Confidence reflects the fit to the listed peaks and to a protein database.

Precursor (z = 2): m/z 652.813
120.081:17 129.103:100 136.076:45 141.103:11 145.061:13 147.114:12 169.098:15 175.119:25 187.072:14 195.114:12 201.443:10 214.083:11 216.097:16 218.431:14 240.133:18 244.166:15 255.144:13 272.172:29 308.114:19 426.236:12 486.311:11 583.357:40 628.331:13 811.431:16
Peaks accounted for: y1+ = 175.119, y2+ = 272.172, y5+ = 583.357, b2+ = 187.072, y2-NH3+ = 255.144, a3+ = 216.097, int. GS = 145.061, int. NPTL = 426.236, Imm-Y = 136.076
Peptide call: ADGSYNNPTLPR
Reliability: 0.99
Modified residues: none; Elemental formula: C55H85N17O20; Monoisotopic mass: 1303.6157 Da; Explained intensity: 41%; Observed mass: 1303.611 Da

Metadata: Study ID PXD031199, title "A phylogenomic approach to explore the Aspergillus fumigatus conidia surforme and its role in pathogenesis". Digestion enzyme: trypsin. Acquired on Q Exactive HF.